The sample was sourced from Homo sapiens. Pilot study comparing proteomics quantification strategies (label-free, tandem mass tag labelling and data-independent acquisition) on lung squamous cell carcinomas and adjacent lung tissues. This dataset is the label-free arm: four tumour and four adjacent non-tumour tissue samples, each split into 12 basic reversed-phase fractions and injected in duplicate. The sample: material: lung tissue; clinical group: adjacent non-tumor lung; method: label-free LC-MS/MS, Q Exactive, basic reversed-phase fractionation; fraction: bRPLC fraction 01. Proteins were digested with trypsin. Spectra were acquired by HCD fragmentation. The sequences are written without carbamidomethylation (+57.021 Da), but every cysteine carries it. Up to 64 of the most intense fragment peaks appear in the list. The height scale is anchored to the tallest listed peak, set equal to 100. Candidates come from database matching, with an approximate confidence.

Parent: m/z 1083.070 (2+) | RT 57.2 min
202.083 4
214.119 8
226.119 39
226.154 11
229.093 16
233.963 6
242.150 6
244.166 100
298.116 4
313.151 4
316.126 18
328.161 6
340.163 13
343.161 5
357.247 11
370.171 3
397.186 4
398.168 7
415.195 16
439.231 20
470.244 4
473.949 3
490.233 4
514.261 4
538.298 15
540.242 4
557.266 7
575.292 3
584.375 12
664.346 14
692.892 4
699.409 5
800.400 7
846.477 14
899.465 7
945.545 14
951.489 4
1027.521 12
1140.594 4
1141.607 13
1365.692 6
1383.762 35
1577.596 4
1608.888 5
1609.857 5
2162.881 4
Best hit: [+43.0058]-VVNNSPQPQNVVFDVQIPK
Probability: 99%
Modifications: carbamylation on the N-terminus; Calculated monoisotopic mass: 2164.1277 Da; Matched intensity: 83%; Cleavages seen: 10 of 18; Taxon: Homo sapiens; Observed mass: 2164.125 Da; Order not shown by the fragments: V1-V2, P6-Q7, P8-V11, V15-Q16, P18-K19
Explained peaks:
202.083 4 int(NS)
214.119 8 int(VN)
226.119 39 int(PQ)
226.154 11 y2-H2O+
229.093 16 int(NN)
233.963 6 ?
242.150 6 b2+
244.166 100 y2+
298.116 4 int(NNS-H2O)
313.151 4 int(SPQ)
316.126 18 int(NNS)
328.161 6 int(VNN)
340.163 13 int(PQN)
343.161 5 int(DVQ)
357.247 11 y3+
370.171 3 ?
397.186 4 ?
398.168 7 ?
415.195 16 int(VNNS)
439.231 20 int(PQNV)
470.244 4 b4+
473.949 3 ?
490.233 4 int(FDVQ)
514.261 4 ?
538.298 15 int(PQNVV)
540.242 4 b5-NH3+
557.266 7 b5+
575.292 3 ?
584.375 12 y5+
664.346 14 int(PQPQNV)
692.892 4 ?
699.409 5 y6+
800.400 7 ?
846.477 14 y7+
899.465 7 ?
945.545 14 y8+
951.489 4 ?
1027.521 12 ?
1140.594 4 ?
1141.607 13 y10-NH3+
1365.692 6 ?
1383.762 35 y12+
1577.596 4 ?
1608.888 5 y14+
1609.857 5 ?
2162.881 4 ?